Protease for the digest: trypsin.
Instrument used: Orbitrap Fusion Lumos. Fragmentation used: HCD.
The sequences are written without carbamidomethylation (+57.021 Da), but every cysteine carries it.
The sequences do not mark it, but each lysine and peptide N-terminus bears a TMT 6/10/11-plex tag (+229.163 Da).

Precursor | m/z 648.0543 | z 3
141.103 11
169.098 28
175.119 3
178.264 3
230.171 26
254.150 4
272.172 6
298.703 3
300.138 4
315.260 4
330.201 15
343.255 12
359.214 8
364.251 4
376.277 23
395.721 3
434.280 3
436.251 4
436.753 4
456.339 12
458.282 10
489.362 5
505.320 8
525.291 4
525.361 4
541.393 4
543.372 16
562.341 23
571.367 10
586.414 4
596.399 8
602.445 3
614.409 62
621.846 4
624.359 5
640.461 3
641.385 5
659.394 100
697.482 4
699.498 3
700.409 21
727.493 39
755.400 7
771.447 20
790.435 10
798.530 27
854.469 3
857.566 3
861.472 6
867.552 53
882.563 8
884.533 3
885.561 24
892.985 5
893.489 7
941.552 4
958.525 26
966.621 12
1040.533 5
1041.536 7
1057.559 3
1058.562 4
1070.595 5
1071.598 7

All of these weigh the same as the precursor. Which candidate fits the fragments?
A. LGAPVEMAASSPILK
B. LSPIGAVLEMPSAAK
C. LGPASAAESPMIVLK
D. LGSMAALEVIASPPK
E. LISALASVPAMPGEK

Option E.

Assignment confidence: very strong
Peak labels:
141.103  int PA-CO
169.098  int PA
230.171  whole tag
300.138  int PAM
315.260  a1
330.201  y4 2+
343.255  b1
376.277  y1
395.721  y5 2+
456.339  b2
505.320  y2
525.361  b3-H2O
543.372  b3
562.341  y3
586.414  a4
596.399  b4-H2O
614.409  b4
641.385  y4-H2O
659.394  y4
699.498  a5
727.493  b5
790.435  y5
798.530  b6
857.566  a7
861.472  y6
867.552  b7-H2O
885.561  b7
958.525  y7
966.621  b8-H2O
Further peaks fit a co-eluting peptide: EVLEALGEVMVNRPR (3+, m/z 647.70): y1 175.119, y2 272.172, b2 458.282, b3 571.367, b4 700.409, b5 771.447, b6 884.533, b7 941.552, y9 1057.559, b8 1070.595